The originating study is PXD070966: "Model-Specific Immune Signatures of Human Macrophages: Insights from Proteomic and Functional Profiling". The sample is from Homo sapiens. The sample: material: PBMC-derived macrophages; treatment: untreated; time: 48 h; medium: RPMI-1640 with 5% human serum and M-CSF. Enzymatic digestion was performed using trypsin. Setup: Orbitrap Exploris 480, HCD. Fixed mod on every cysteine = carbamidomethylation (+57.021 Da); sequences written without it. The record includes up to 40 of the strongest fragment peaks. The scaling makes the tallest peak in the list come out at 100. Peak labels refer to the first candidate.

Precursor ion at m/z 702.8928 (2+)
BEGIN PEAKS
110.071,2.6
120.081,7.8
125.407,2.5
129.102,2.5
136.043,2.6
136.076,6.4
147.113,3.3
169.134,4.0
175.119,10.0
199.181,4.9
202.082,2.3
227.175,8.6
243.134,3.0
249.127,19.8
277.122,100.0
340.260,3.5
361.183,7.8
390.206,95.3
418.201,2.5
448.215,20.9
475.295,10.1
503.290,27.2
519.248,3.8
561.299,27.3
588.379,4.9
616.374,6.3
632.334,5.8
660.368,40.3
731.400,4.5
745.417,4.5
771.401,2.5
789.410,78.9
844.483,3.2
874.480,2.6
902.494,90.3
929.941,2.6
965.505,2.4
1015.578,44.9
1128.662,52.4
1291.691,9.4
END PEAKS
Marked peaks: y1+ (175.119); internal-LL-CO (199.181); internal-LL (227.175); internal-LE (243.134); a2+ (249.127); b2+ (277.122); internal-LLL (340.260); y3+ (361.183); b3+ (390.206); y4+ (448.215); a4+ (475.295); b4+ (503.290); y5+ (561.299); a5+ (588.379); b5+ (616.374); y6+ (660.368); b6+ (745.417); y7-H2O+ (771.401); y7+ (789.410); b7+ (844.483); y8+ (902.494); y9+ (1015.578); y10+ (1128.662); y11+ (1291.691)
Proposed peptide: LM[+31.9898]LLLEVISGER
Probability: 90%
Theoretical neutral mass: 1403.7694 Da
Precursor mass error: +1.2 ppm
Matched intensity: 92%
Cleavages seen: 10 of 11
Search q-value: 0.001
Observed mass: 1403.771 Da
Order taken from the database: G10-E11